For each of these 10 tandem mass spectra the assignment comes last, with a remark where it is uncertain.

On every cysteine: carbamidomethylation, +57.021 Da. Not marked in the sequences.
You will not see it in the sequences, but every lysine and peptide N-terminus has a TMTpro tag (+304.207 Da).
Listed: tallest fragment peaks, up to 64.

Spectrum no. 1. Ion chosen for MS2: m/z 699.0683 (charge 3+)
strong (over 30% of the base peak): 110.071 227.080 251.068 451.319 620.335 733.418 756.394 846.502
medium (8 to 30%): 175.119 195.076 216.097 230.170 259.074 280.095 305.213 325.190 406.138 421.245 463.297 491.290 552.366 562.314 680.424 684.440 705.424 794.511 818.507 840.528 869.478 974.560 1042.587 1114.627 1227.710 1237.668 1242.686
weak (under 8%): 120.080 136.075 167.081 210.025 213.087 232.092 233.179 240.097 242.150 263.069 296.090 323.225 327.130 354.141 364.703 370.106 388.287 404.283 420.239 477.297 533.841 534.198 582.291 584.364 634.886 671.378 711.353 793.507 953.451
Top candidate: DAAHGLLASDGVPVTVIR 65%
Annotation:
mz,ion
756.394,b5
110.071,imm H
562.314,b3
869.478,b6
840.528,y8
684.440,y6
1042.587,y10
305.213,whole tag
175.119,y1
420.239,b1

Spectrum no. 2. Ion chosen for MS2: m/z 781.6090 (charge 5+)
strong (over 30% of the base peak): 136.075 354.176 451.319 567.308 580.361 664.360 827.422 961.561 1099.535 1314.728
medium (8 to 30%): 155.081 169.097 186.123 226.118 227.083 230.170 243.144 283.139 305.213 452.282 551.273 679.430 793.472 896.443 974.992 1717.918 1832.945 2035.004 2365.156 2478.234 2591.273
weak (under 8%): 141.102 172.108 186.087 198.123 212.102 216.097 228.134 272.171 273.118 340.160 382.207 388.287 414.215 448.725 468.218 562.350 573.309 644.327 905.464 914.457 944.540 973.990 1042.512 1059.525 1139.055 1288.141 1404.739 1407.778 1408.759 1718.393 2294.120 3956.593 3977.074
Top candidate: FDPYSQGANKNDSTASALNPGAQPANVEK 90%
Annotation:
mz,ion
580.361,y2
567.308,b2
961.561,y6
664.360,b3
451.319,y1
354.176,PGAQ internal
827.422,b4
136.075,imm Y
1314.728,y10
1099.535,b7
679.430,y3
793.472,y4
283.139,PAN internal
226.118,QP internal
169.097,PA internal
155.081,PG internal
452.282,b1
305.213,whole tag
896.443,b5-H2O
212.102,NP internal
914.457,b5
141.102,PA-CO internal
340.160,NPGA internal
944.540,y6-NH3
186.087,QG internal
382.207,LNPG internal
273.118,SQG internal
198.123,QP-CO internal
1042.512,b6
228.134,LN internal
562.350,y2-H2O
216.097,SQ internal

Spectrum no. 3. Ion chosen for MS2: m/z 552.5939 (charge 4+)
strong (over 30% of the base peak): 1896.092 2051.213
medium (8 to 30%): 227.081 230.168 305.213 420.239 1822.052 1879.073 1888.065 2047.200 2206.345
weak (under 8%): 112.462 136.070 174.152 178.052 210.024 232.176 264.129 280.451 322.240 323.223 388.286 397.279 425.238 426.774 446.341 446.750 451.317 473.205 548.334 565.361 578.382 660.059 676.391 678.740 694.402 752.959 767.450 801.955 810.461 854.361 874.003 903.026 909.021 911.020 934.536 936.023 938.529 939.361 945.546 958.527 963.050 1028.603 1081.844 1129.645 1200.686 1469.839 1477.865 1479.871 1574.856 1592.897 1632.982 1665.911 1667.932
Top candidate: DKATGKENK 85%
Annotation:
mz,ion
420.239,b1
305.213,whole tag
565.361,y2
451.317,y1
694.402,y3
548.334,b7(3+)
426.774,b2(2+)
676.391,y3-H2O

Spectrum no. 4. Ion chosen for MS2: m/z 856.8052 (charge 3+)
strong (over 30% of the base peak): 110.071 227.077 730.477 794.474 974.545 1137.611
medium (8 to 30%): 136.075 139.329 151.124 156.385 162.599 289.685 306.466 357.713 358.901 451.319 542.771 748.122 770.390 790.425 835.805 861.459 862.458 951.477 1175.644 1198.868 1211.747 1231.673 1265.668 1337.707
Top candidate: EQLDALYQALTSHPM[+15.9949]VK 90%
Annotation:
mz,ion
730.477,y4-CH4SO
974.545,b6
110.071,imm H
794.474,y4
1137.611,b7
136.075,imm Y
790.425,b4
862.458,b5 13C
861.459,b5
451.319,y1
1265.668,b8

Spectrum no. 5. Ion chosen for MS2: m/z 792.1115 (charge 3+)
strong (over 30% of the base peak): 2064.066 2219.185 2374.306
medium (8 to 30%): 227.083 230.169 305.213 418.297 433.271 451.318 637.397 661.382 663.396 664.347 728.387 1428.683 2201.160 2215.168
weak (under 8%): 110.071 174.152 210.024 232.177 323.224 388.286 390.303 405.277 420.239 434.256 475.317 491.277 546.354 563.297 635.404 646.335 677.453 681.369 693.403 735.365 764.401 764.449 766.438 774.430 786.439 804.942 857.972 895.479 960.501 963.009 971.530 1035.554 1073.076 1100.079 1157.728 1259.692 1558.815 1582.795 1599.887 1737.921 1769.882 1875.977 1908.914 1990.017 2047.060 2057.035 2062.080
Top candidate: QLDNGQSKEEWK 99%
Annotation:
mz,ion
2374.306,p
451.318,y1
661.382,b3
305.213,whole tag
637.397,y2
433.271,b1
546.354,b2
766.438,y3
1737.921,b10
1599.887,y8
960.501,b6
786.439,p-NH3(3+)
895.479,y4
963.009,y11-NH3(2+)
405.277,a1
804.942,b9(2+)
971.530,y11(2+)

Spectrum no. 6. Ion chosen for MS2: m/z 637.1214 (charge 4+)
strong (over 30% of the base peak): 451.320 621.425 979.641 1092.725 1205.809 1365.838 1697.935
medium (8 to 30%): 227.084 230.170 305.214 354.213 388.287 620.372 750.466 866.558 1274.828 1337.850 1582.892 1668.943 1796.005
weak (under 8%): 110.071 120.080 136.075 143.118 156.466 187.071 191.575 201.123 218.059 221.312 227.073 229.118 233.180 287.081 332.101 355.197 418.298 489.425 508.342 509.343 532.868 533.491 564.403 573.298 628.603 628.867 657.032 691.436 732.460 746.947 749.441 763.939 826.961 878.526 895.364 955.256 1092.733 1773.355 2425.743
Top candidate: EKIILCCGNVEGIK 99%
Annotation:
mz,ion
1092.725,b4
451.320,y1
1205.809,b5
979.641,b3
621.425,y3
1365.838,b6
750.466,y4
1582.892,b8
866.558,b2
1796.005,b10
305.214,whole tag
1337.850,a6
332.101,CGN internal
732.460,y4-H2O
564.403,y2
229.118,VE internal
218.059,CG internal
201.123,VE-CO internal
187.071,EG internal

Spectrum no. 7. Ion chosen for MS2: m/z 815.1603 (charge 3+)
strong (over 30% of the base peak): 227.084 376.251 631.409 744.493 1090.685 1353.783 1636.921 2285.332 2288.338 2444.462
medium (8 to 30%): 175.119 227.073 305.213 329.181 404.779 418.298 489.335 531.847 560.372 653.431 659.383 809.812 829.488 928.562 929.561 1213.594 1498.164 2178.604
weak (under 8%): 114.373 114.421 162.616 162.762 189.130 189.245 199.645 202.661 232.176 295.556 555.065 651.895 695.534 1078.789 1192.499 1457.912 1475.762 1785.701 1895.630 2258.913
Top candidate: AKPGQPGGTLVGIASVAGVR 90%
Annotation:
mz,ion
1353.783,y15
1090.685,b5
376.251,b1
305.213,whole tag
829.488,y9
404.779,b2(2+)
659.383,y7
175.119,y1
329.181,GGTL internal
928.562,y10

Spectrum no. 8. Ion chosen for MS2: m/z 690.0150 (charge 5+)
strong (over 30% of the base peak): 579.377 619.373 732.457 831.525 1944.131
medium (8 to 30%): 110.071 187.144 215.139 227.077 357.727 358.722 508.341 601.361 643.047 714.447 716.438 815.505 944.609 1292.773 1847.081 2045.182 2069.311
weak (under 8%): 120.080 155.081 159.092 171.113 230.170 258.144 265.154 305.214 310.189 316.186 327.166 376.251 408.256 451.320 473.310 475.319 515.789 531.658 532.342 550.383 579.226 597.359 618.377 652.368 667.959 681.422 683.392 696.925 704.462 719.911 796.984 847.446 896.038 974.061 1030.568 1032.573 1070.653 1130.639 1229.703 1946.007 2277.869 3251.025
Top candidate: AVGSIVLSGVTLSPGPTSLVGHALIVHAGK 90%
Annotation:
mz,ion
732.457,b5
831.525,b6
619.373,b4
579.377,y3
508.341,y2
716.438,y4
601.361,b4-H2O
358.722,y4(2+)
110.071,imm H
2045.182,y18
815.505,y5
215.139,TL internal
187.144,TL-CO internal
944.609,b7
714.447,b5-H2O
704.462,a5
1070.653,b9-H2O
451.320,y1
258.144,GSI internal
376.251,b1
475.319,b2
408.256,y5(2+)
532.342,b3
155.081,PG internal
305.214,whole tag

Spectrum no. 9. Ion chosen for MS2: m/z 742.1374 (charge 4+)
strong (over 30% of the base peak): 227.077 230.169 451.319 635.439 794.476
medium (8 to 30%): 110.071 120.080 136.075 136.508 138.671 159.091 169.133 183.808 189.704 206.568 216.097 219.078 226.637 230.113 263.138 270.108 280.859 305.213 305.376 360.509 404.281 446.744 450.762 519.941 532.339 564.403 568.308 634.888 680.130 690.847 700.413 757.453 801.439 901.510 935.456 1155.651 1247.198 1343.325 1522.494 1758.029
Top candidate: VQPGDVLVADMTDPNWEPVM[+15.9949]K 90%
Annotation:
mz,ion
451.319,y1
794.476,y4
532.339,b2
270.108,PGD internal
404.281,b1
801.439,b5
305.213,whole tag
159.091,imm W

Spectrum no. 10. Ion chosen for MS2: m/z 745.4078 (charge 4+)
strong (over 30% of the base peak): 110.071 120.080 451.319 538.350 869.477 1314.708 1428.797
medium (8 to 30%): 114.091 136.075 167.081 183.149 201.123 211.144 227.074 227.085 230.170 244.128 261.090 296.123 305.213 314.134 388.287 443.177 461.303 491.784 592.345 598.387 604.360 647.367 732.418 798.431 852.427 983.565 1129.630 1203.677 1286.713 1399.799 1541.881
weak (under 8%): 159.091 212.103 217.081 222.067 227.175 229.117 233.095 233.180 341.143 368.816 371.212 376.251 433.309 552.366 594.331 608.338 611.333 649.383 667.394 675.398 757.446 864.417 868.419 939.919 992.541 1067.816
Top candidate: EGLQHLFGQILVPSEEVMESK 99%
Annotation:
mz,ion
1314.708,b9
869.477,b5
120.080,imm F
451.319,y1
110.071,imm H
538.350,y2
1129.630,b7
732.418,b4
1286.713,a9
443.177,PSEE internal
491.784,b6(2+)
305.213,whole tag
798.431,y4
296.123,PSE-H2O internal
261.090,ME internal
201.123,EV-CO internal
604.360,b3
314.134,PSE internal
233.095,ME-CO internal
229.117,EV internal
667.394,y3
217.081,SE internal
227.175,IL internal
433.309,y1-H2O
649.383,y3-H2O

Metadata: The proteins underwent trypsin digestion. What were the spectra measured on? Orbitrap Exploris 480. Peaks come from MaxQuant's processed lists, in which most multiply charged fragments are given as 1+.